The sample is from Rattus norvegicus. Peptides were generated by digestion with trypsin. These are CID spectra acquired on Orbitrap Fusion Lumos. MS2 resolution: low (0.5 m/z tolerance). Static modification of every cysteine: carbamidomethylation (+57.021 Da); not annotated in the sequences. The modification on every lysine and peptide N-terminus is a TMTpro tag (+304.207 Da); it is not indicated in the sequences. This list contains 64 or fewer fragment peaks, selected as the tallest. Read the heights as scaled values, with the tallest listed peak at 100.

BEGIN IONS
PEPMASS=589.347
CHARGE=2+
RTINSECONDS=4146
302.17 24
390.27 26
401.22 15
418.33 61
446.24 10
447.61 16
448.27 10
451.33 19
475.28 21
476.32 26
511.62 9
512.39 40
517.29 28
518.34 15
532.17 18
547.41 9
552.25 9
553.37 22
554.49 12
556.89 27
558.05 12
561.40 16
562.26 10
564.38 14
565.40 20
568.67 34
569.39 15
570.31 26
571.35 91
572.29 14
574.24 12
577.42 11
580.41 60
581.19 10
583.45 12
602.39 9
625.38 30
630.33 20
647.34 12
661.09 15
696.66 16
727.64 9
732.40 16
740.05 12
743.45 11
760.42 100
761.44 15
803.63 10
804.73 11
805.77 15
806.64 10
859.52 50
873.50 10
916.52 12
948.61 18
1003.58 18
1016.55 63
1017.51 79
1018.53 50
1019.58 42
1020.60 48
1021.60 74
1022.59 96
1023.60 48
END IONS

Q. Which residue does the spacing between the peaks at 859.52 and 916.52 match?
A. The spacing of 57.00 matches glycine (G), whose residue mass is 57.02.

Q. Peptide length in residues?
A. Number of residues: 9.

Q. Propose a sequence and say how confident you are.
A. LGDGLVGSR
Conf.: 0.99

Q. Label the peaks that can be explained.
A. [(760.42, "y8"), (418.33, "b1 or y4"), (580.41, "parent-H2O²⁺"), (859.52, "b6"), (570.31, "y6-H2O"), (390.27, "a1"), (302.17, "y3-NH3"), (475.28, "b2"), (1003.58, "b8"), (401.22, "y4-NH3"), (761.44, "y8 isotope"), (916.52, "b7"), (647.34, "b4")]

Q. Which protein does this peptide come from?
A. Inter alpha-trypsin inhibitor, heavy chain 4 (Itih4, F7EYF5), residues 651 to 659.